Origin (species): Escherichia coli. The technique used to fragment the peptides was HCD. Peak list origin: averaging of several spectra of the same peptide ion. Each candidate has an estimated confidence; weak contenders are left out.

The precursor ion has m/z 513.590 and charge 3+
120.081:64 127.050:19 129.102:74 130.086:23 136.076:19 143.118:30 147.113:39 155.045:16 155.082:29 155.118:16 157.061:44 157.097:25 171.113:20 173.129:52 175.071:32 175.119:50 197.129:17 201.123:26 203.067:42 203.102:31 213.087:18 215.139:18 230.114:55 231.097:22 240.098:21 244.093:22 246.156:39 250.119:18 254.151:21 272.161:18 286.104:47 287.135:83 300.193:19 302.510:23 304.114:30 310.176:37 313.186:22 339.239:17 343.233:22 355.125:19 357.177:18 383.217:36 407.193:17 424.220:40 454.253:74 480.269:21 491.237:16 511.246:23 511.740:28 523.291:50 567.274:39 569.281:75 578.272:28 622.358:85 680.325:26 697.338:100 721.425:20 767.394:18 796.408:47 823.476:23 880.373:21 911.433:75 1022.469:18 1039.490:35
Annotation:
129.102  a2
157.097  b2
175.119  y1
246.156  y2
254.151  internal-GLT-H2O
272.161  internal-GLT
383.217  y3
454.253  y4
511.246  y9-H2O++
511.740  y9-NH3++
569.281  y5
697.338  y6
796.408  y7
911.433  y8
1022.469  y9-NH3
1039.490  y9
Candidate: VGLTEQDVQDAHAR
Certainty: 0.99
Other contenders: none found
Modifications: none | Theoretical neutral mass: 1537.7485 Da | Explained intensity: 34% | Bonds covered: 10 of 13 | Protein: D-serine dehydratase (dsdA, P00926) | Residues: 42-55 | Residues whose order the peaks leave open: V1-G2, L3-E5